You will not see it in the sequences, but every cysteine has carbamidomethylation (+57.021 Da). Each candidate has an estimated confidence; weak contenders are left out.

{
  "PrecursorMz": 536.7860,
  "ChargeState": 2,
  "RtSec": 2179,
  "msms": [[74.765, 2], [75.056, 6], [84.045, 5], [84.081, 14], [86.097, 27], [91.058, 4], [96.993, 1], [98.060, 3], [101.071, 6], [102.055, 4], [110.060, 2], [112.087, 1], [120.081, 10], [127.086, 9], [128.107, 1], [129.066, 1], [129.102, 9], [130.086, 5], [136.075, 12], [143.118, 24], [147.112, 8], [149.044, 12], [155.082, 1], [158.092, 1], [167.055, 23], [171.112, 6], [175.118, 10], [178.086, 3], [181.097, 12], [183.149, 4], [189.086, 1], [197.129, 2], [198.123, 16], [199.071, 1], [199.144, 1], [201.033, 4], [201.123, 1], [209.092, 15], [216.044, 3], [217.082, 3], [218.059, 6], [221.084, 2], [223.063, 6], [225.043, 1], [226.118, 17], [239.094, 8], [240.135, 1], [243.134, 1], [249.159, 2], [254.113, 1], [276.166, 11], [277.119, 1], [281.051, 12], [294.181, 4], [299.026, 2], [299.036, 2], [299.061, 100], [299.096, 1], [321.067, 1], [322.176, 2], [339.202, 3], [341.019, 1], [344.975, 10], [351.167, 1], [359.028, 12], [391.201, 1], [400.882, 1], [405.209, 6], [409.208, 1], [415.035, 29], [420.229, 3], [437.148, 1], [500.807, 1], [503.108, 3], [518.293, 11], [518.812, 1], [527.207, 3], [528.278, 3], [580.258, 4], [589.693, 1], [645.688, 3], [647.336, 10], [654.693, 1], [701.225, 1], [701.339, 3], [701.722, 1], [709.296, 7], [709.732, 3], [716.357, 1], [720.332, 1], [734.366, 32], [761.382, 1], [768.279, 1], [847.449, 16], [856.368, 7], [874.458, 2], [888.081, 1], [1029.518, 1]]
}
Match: [Delta:H(2)C(2)]-QALSEIETR (0.80)
Measured neutral mass: 1071.557 Da
Fragment ions:
- 175.118: y1
- 276.166: y2
- 405.209: y3
- 518.293: y4
- 647.336: y5
- 734.366: y6
- 847.449: y7
- 155.082: b1
- 226.118: b2
- 339.202: b3
- 158.092: y1-NH3
- 716.357: y6-H2O
- 209.092: b2-NH3
- 322.176: b3-NH3
- 409.208: b4-NH3
- 127.086: a1
- 198.123: a2
- 84.045: immonium E-H2O
- 86.097: immonium L/I
- 101.071: immonium Q
- 102.055: immonium E
- 112.087: immonium R-NH3

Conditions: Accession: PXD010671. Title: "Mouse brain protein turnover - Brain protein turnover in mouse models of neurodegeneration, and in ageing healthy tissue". The sample material stems from Mus musculus. The sample: medium: heavy lysine (13C6-lysine) diet. Enzyme used for proteolysis: trypsin. The peptide ions were fragmented by HCD; the mass spectrometer was Q Exactive.